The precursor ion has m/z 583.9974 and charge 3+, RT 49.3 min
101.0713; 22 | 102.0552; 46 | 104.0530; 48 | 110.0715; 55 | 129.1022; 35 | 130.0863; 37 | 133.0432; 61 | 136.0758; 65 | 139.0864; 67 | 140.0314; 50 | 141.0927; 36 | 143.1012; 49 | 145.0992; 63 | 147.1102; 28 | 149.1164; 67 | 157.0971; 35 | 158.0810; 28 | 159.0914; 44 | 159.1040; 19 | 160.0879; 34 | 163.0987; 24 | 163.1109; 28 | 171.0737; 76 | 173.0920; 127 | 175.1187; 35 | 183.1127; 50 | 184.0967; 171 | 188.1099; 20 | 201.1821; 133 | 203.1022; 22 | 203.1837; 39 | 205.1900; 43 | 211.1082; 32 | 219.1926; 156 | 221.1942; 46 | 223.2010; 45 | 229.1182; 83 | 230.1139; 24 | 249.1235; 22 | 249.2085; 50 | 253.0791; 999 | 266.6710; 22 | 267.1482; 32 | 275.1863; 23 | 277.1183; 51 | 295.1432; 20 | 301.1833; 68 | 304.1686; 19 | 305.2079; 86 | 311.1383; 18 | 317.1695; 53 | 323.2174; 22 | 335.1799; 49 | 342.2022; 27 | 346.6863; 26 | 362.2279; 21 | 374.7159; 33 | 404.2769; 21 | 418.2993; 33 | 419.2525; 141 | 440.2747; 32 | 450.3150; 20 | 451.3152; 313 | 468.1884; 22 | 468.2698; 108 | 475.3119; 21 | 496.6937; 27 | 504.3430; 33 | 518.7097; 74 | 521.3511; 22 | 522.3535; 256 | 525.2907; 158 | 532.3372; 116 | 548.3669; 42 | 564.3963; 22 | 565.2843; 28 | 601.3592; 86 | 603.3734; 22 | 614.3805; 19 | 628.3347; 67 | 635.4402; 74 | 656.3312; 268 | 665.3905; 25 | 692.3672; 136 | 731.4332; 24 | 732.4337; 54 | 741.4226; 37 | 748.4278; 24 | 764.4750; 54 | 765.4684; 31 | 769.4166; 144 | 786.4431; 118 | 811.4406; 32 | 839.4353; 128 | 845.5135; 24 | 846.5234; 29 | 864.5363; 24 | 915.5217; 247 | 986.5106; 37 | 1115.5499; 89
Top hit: (itraq8)-NIC(cam)FFEIAK(itraq8) [firm, 99%]
Modifications: an iTRAQ 8-plex tag on the N-terminus, carbamidomethylation on C3 and an iTRAQ 8-plex tag on K9
Precursor error: -2.3 ppm
Share of listed intensity explained: 22%
Cleavages seen: 8 of 8
Cleavage: one end was not made by the enzyme
Stretches of unproven order: none
Assignments:
- immonium E, 102.0552
- immonium C(cam), 133.0432
- b1, 419.2525
- y1, 451.3152
- a2, 504.3430
- y2, 522.3535
- b2, 532.3372
- y3, 635.4402
- b3, 692.3672
- y4, 764.4750
- a4, 811.4406
- b4, 839.4353
- b5, 986.5106
- b6, 1115.5499

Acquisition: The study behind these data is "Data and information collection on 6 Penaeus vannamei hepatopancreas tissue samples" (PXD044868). The origin of the sample is Penaeus vannamei. Sample details: material: hepatopancreas; treatment: white spot syndrome virus infection; time: 12 h post infection. enzyme=trypsin. Mass spectrometer used: Q Exactive HF.